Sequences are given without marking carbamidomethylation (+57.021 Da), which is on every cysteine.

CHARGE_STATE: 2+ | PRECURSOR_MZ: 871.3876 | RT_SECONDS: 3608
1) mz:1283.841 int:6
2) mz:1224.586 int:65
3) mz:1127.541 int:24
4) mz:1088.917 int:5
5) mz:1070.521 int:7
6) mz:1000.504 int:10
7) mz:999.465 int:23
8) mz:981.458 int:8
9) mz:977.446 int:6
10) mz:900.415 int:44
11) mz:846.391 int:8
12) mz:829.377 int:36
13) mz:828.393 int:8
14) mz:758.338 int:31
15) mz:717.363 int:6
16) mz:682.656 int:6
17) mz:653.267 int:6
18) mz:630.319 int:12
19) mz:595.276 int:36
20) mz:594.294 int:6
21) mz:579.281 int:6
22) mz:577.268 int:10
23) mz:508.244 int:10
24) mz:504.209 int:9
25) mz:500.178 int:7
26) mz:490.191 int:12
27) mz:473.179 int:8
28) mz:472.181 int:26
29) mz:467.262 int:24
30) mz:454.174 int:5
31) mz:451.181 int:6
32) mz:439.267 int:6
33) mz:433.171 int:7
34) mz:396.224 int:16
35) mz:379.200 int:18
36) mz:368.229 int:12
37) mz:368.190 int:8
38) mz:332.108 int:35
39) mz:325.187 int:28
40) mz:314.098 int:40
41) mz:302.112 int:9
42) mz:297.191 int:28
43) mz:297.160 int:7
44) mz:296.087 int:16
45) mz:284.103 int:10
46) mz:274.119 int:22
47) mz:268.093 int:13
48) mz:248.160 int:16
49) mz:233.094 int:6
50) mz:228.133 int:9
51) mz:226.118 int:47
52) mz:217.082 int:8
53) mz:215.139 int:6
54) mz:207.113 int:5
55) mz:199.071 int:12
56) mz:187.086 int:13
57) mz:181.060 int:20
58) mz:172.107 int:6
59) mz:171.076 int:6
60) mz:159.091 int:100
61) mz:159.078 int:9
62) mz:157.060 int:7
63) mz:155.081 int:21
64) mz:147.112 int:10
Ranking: {"ESDWPGAVAAYSEMTK": 0.99}
Modified residues: none; Chemical formula: C76H112N18O27S; Intensity explained: 66%; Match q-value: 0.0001; Residues the ladder does not order: E1-S2, A7-V8
Assignments:
* 159.091 = immonium W
* 1224.586 = y12
* 226.118 = int PGA
* 900.415 = y8
* 314.098 = b3-H2O
* 595.276 = y5
* 829.377 = y7
* 332.108 = b3
* 758.338 = y6
* 325.187 = int PGAV
* 1127.541 = y11
* 467.262 = int PGAVAA
* 274.119 = int DW-CO
* 155.081 = int PG
* 379.200 = y3
* 248.160 = y2
* 396.224 = int PGAVA
* 199.071 = b2-H2O
* 147.112 = y1
* 508.244 = y4
* 577.268 = y5-H2O
* 302.112 = int DW
* 228.133 = int GAV
* 217.082 = b2
* 500.178 = b4-H2O
* 1070.521 = y10
* 233.094 = int MT
* 451.181 = int AYSE

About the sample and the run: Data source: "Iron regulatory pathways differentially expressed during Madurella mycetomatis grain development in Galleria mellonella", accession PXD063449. Taxonomy: Madurella mycetomatis. Mycelia grown 7 days in iron-deplete medium, ground in liquid nitrogen, SDS lysis, FASP tryptic digest; 250 ng peptides on Dionex RSLCnano with Q Exactive, 2 h 13 min gradient, Top15 DDA; Proteome Discoverer search. Recorded for this sample: strain: MM55; material: mycelia; treatment: iron limitation; time: 7 days; medium: iron-deplete yeast nitrogen base with glucose and glutamine, pH 6.5; extract: SDS lysate, FASP tryptic digest. Protease for the digest: trypsin. The fragmentation method was HCD, and the measurements were made on Q Exactive.